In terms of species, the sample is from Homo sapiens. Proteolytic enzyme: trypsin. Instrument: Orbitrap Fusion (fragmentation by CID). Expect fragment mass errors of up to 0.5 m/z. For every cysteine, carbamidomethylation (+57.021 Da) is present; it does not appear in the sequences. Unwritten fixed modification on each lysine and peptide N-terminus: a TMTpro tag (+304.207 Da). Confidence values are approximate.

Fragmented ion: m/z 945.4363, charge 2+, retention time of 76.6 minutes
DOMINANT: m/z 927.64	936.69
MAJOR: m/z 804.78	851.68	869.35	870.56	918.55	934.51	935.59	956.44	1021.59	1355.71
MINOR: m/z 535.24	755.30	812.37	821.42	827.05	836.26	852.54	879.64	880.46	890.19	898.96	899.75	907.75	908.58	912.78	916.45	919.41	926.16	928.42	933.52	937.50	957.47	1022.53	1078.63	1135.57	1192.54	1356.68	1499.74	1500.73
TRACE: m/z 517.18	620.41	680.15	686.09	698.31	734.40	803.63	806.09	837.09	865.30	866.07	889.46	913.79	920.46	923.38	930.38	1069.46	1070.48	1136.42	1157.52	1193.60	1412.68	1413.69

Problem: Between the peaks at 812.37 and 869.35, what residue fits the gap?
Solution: Measured gap 56.98 versus residue mass 57.02: a match to glycine (G).

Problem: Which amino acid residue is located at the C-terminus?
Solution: G, glycine.

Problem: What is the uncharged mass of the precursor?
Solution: Mass (neutral) 1888.858 Da, computed as (m/z − 1.00728) × 2.

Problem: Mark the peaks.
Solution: y(8)-H2O 517.18 | y(8) 535.24 | b(5) 620.41 | y(9)-H2O 680.15 | y(9) 698.31 | b(7) 734.40 | y(10) 755.30 | y(11) 812.37 | b(8) 821.42 | y(12) 869.35 | b(9)-H2O 916.45 | b(9) 934.51 | b(9) 13C 935.59 | precursor-H2O 2+ 936.69 | y(13) 956.44 | y(13) 13C 957.47 | b(10) 1021.59 | b(10) 13C 1022.53 | y(14) 1069.46 | b(11) 1078.63 | b(12) 1135.57 | b(12) 13C 1136.42 | b(13) 1192.54 | b(13) 13C 1193.60 | b(14) 1355.71 | b(14) 13C 1356.68 | b(15) 1412.68 | b(15) 13C 1413.69 | b(16) 1499.74

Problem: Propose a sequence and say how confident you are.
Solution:
* GGSGGGGSISGGGYGSGGGSGG [0.99]

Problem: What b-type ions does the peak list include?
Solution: b5, b7, b8, b9, b10, b11, b12, b13, b14, b15 and b16.

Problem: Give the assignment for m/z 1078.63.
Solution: m/z 1078.63 = b(11); the first 11 residues (GGSGGGGSISG), charge 1+.

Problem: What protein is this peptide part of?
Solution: Keratin, type II cytoskeletal 2 epidermal (KRT2, P35908), residues 550 to 571.